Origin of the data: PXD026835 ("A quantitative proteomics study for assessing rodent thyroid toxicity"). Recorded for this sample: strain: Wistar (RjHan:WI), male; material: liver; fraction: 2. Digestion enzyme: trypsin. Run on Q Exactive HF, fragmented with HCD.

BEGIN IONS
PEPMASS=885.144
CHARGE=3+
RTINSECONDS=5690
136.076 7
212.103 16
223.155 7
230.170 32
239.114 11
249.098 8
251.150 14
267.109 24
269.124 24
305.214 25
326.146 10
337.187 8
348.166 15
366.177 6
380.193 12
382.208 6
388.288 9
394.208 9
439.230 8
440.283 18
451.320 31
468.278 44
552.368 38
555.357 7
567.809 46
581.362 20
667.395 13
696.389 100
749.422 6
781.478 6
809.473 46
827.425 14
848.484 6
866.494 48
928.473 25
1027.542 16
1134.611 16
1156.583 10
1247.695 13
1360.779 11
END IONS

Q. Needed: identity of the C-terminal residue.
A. K = lysine.

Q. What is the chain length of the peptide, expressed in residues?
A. Its length is 18 residues.

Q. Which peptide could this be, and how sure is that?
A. {"[TMTpro]-YIDIGPNGLLHEVTC[Carbamidomethyl]DTK[TMTpro]": "99%"}

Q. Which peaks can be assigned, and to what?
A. 451.320 (y1) | 552.368 (y2) | 667.395 (y3) | 827.425 (y4) | 928.473 (y5) | 1027.542 (y6) | 1156.583 (y7) | 468.278 (b1) | 581.362 (b2) | 696.389 (b3) | 809.473 (b4) | 866.494 (b5) | 1134.611 (b8) | 1247.695 (b9) | 1360.779 (b10) | 749.422 (b11 2+) | 848.484 (b5-H2O) | 440.283 (a1) | 781.478 (a4) | 212.103 (int. PN) | 223.155 (int. LH-CO) | 239.114 (int. HE-CO) | 249.098 (int. HE-H2O) | 251.150 (int. LH) | 267.109 (int. HE) | 269.124 (int. GPN) | 326.146 (int. GPNG) | 348.166 (int. HEV-H2O) | 366.177 (int. HEV) | 380.193 (int. LHE) | 382.208 (int. IGPN) | 136.076 (immonium Y) | 305.214 (whole tag)

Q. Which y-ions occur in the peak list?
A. y1, y2, y3, y4, y5, y6 and y7.

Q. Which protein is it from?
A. Cytochrome P450 2C13, male-specific (Cyp2c13, P20814), residues 358 to 375.